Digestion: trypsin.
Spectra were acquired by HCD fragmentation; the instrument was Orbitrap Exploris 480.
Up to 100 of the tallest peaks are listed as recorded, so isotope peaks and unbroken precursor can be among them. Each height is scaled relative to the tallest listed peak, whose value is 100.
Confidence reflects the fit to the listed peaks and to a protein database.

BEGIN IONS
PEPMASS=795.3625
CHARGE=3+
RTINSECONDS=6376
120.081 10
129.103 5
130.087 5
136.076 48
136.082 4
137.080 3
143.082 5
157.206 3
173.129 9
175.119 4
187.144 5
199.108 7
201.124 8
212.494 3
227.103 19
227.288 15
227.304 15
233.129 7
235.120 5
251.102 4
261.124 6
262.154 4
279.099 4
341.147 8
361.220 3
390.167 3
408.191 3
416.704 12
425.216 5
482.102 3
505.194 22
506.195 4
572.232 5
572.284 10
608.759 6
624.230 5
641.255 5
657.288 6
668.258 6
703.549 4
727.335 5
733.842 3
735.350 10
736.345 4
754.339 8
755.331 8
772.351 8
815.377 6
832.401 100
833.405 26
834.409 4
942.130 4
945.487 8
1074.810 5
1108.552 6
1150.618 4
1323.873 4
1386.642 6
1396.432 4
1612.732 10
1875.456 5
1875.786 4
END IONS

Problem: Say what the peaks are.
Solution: 175.119: y(1); 262.154: y(2); 425.216: y(3); 572.284: y(4); 735.350: y(5); 832.401: y(6); 416.704: y(6)²⁺; 945.487: y(7); 1108.552: y(8); 1386.642: y(10); 1612.732: y(12); 143.082: b(2); 572.232: b(6); 772.351: b(8); 408.191: y(3)-NH3; 815.377: y(6)-NH3; 641.255: b(7)-H2O; 754.339: b(8)-H2O; 173.129: internal SI-CO; 199.108: internal PE-CO; 201.124: internal SI; 227.103: internal PE; 233.129: internal PY-CO; 251.102: internal YS; 261.124: internal PY; 279.099: internal YD; 390.167: internal PEY; 505.194: internal PEYD; 668.258: internal PEYDY; 120.081: imm(F); 136.076: imm(Y); 137.080: imm(Y) isotope; 506.195: internal PEYD isotope; 833.405: y(6) isotope; 834.409: y(6) 2nd isotope

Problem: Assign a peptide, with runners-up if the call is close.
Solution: AAEEGNSIPEYDYLPYFYSR
P(correct): 99%

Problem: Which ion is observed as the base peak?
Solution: mz=832.401; ion=y(6); description=the last 6 residues (PYFYSR), charge 1+

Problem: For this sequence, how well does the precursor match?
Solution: Referenced to the computed m/z of 795.3621, the error is +0.5 ppm.

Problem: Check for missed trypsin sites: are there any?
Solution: There are none.

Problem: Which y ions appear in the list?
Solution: y1, y2, y3, y4, y5, y6, y7, y8, y10 and y12.